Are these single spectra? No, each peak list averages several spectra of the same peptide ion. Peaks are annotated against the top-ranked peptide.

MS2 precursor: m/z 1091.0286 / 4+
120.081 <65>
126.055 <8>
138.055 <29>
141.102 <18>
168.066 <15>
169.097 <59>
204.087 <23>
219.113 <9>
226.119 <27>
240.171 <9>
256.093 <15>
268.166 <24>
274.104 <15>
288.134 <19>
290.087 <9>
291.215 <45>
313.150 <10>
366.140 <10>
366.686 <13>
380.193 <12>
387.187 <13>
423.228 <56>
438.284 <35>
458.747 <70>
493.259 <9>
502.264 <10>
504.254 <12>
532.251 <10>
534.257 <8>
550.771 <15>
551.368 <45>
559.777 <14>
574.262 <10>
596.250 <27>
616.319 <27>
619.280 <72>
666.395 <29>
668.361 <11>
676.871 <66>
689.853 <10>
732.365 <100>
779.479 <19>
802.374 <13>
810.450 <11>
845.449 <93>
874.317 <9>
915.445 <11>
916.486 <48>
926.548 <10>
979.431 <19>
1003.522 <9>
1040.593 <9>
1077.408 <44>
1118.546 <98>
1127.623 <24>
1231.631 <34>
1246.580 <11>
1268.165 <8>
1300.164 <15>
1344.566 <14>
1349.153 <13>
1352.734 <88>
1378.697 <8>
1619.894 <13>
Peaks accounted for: y1 +K[iTRAQ4plex] 291.215; y2 +F 438.284; y3 +L 551.368; y4 +D 666.395; y5 +L 779.479; y6 +F 926.548; y7 +N 1040.593; y8 +S 1127.623; y10 +PQ 1352.734; y10 2+ 676.871; y13 +PAV 1619.894; y13 2+ 810.450; b4 504.254; b5 +D 619.280; b6 +L 732.365; b7 +L 845.449; b8 +A 916.486; b9 +S 1003.522; b10 +D 1118.546; b11 +I 1231.631; b12 +F 1378.697; y10-NH3 2+ 668.361; int. PA-CO 141.102; int. PA 169.097; int. FA 219.113; int. QP 226.119; int. ASD-H2O 256.093; int. PAV 268.166; int. ASD 274.104; int. PQS 313.150; int. PPGQ 380.193; int. LASD 387.187; int. PQSNF 574.262; imm. F 120.081
Likeliest peptide: [iTRAQ4plex]-SSANDLLASDIFASEPPGQM[Oxidation]S[Phospho]PTGQPAVPQSNFLDLFK[iTRAQ4plex]
Probability correct: 70%
Next best: [iTRAQ4plex]-SSANDLLASDIFAS[Phospho]EPPGQM[Oxidation]SPTGQPAVPQSNFLDLFK[iTRAQ4plex] (20%); [iTRAQ4plex]-SSANDLLASDIFASEPPGQM[Oxidation]SPT[Phospho]GQPAVPQSNFLDLFK[iTRAQ4plex] (5%)
Protein: Disabled homolog 2 (Dab2, P98078) | Residues: 448-485

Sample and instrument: The sample under study is from Mus musculus. Ions fragmented via HCD.